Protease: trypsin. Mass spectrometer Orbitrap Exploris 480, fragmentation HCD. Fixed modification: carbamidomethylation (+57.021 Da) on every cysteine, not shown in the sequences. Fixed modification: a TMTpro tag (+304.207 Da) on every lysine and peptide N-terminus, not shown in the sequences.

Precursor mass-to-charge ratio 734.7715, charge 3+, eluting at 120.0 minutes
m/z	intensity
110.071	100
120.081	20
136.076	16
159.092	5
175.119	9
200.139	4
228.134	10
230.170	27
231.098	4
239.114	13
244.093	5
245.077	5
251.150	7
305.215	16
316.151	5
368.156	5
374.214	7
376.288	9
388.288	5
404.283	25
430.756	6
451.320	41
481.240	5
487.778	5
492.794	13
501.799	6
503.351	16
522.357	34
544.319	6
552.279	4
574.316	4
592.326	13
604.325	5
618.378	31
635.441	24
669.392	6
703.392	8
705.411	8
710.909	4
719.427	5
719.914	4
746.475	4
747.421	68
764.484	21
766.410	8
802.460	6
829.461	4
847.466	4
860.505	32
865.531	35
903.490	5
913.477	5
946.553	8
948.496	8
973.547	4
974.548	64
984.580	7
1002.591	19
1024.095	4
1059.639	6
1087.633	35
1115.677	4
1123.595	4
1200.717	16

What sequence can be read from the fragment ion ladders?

The precursor, m/z 734.7715 with charge state 3+, has neutral mass 2201.293 Da.

For the y series, read from the C-terminus and start from water plus a proton (19.018):
y1 451.320: +432.302 = K(+304.21)
y2 522.357: +71.037 = A
y3 635.441: +113.084 = L/I
y4 764.484: +129.043 = E
y5 865.531: +101.047 = T
y6 1002.591: +137.060 = H
y7 1115.677: +113.086 = L/I
Between the last y ion and the whole peptide (MH+): 1086.62 = an unassigned stretch

b ions: N-terminus first, starting mass one proton (1.007):
b1 404.283: +403.276 = V with the terminal +304.21
b2 503.351: +99.068 = V
b3 618.378: +115.027 = D
b4 747.421: +129.043 = E
b5 860.505: +113.084 = L/I
b6 974.548: +114.043 = N
b7 1087.633: +113.085 = L/I
b8 1200.717: +113.084 = L/I

The assignment is VVDELNLLHTELAK, and calculation gives its mass as 2201.292 Da. These steps cannot tell L from I.

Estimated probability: 0.99
Peak annotations:
- 451.320: y1
- 522.357: y2
- 635.441: y3
- 764.484: y4
- 865.531: y5
- 1002.591: y6
- 501.799: y6++
- 1115.677: y7
- 404.283: b1
- 503.351: b2
- 618.378: b3
- 747.421: b4
- 860.505: b5
- 974.548: b6
- 1087.633: b7
- 1200.717: b8
- 669.392: b9++
- 719.914: b10++
- 746.475: y4-H2O
- 984.580: y6-H2O
- 492.794: y6-H2O++
- 710.909: b10-H2O++
- 376.288: a1
- 719.427: a4
- 946.553: a6
- 1059.639: a7
- 200.139: internal LN-CO
- 228.134: internal LN
- 231.098: internal TE
- 239.114: internal HT
- 245.077: internal DE
- 251.150: internal LH
- 368.156: internal HTE
- 481.240: internal LHTE
- 110.071: Imm-H
- 305.215: whole tag
Probably mixed in: DATLQDMGTYVVMVGAAR/3 at m/z 734.71, with y1 175.119, y4 374.214, b3 592.326, y6 604.325, y7 703.392, b4 705.411, y8 802.460, b6 948.496, y11 1123.595